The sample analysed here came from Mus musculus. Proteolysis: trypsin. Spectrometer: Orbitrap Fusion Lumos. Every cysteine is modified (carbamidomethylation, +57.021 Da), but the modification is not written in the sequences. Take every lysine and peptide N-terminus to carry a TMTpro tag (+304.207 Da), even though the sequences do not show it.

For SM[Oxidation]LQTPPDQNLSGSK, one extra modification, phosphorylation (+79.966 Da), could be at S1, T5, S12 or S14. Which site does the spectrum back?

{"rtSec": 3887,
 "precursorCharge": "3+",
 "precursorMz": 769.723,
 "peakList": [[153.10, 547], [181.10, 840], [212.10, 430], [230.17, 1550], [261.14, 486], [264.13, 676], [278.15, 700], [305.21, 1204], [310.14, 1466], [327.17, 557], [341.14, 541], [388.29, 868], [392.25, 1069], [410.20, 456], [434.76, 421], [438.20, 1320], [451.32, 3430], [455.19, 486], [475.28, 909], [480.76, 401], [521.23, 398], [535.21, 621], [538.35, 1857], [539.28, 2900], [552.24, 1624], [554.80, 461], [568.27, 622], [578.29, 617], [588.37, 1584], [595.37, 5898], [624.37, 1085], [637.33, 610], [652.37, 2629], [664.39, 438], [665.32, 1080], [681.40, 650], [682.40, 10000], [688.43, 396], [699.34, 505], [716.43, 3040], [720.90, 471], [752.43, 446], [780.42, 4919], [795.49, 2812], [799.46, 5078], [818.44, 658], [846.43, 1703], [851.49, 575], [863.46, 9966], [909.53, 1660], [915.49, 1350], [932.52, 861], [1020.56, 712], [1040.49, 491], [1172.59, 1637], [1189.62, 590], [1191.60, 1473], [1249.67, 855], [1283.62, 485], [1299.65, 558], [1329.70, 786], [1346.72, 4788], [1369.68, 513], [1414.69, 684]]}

b2 at 539.28, b3 at 652.37 and b4 at 780.42 will fit T5 but will not fit S1. Modification at T5 explains y4 at 682.40, y5 at 795.49 and y10 at 1346.72; modification at S12 does not. Agreement with y3 at 595.37, y4 at 682.40 and y10 at 1346.72 is found for T5 but not for S14. The modification lies on T5, hence SM[Oxidation]LQT[Phospho]PPDQNLSGSK.

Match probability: 99%
What each peak is: y4 (682.40) | b5-H3PO4 (863.46) | y3 (595.37) | b4 (780.42) | y10 (1346.72) | y1 (451.32) | b4-CH4SO (716.43) | b2 (539.28) | y5 (795.49) | b3 (652.37) | y2 (538.35) | y6 (909.53) | b8-H3PO4 (1172.59) | internal PPDQN (552.24) | b3-CH4SO (588.37) | internal PPD (310.14) | internal PPDQ (438.20) | whole tag (305.21) | a3 (624.37) | internal PPDQNL (665.32) | b1 (392.25) | b2-CH4SO (475.28) | y9 (1249.67) | y10-NH3 (1329.70) | y7-NH3 (1020.56) | b10-H3PO4 (1414.69) | internal PDQNL (568.27) | internal PDQ (341.14) | b6-H2O (1040.49) | internal PDQN (455.19) | a4 (752.43) | y4-H2O (664.39)